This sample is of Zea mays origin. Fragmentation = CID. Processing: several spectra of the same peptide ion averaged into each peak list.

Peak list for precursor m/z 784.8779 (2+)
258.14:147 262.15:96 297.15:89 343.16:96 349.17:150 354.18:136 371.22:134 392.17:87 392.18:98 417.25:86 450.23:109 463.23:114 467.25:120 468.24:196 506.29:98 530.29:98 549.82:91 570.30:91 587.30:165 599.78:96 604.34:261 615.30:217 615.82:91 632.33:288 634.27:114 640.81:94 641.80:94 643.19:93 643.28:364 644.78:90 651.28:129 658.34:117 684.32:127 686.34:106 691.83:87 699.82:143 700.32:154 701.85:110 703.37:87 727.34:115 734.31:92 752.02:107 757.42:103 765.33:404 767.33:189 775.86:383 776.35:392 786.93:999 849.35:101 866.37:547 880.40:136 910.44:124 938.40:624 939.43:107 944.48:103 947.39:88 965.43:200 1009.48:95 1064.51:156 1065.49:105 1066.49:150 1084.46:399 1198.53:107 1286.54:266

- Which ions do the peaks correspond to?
  262.15 y2 +SR | 349.17 y3 +S | 651.28 y6 +C(cam)AA | 765.33 y7 +N | 866.37 y8 +T | 1084.46 y10 +FA | 1198.53 y11 +N | 643.28 y12²⁺ +S | 699.82 y13²⁺ +L | 371.22 b4 | 632.33 b6 +NF | 703.37 b7 +A | 849.35 y8-NH3 | 467.25 b5-H2O | 468.24 b5-NH3 | 615.30 b6-NH3 | 686.34 b7-NH3 | 604.34 a6 | 775.86 precursor-H2O²⁺ | 776.35 precursor-NH3²⁺ | 258.14 internal GLS | 700.32 y13²⁺ M+1

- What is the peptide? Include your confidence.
  * LGLSNFATNC(cam)AASSR 99%

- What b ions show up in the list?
  b4, b6 and b7.